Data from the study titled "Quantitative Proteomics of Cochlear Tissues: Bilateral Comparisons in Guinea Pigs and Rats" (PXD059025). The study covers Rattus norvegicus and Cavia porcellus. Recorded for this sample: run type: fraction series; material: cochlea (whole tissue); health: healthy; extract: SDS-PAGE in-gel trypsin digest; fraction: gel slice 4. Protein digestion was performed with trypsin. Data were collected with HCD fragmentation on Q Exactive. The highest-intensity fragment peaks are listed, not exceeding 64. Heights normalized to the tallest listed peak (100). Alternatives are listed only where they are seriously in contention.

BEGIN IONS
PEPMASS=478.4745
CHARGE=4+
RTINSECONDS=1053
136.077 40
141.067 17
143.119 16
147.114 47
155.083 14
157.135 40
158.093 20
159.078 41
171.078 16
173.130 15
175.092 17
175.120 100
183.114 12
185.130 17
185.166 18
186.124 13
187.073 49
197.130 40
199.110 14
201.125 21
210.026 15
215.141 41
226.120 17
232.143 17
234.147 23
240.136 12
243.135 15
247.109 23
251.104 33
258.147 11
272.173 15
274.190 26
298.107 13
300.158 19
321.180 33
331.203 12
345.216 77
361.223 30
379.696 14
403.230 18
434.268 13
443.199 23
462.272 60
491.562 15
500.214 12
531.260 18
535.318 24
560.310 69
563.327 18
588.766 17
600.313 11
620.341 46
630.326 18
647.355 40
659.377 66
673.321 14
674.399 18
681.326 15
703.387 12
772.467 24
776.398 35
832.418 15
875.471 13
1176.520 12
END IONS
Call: SAC[Carbamidomethyl]DTVDTWLDDTAKGR
Est. probability: 90%
Runners-up: none in contention
PTMs: carbamidomethylation on C3; Chemical formula: C78H123N23O31S; Error: +11.1 ppm; Intensity explained: 16%; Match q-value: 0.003; Precursor neutral mass: 1909.869 Da
Peak annotations: 175.120 is y1+, 159.078 is b2+, 647.355 is y6+, 158.093 is y1-NH3+, 630.326 is y6-NH3+, 141.067 is b2-H2O+, 232.143 is y2+, 875.471 is y8+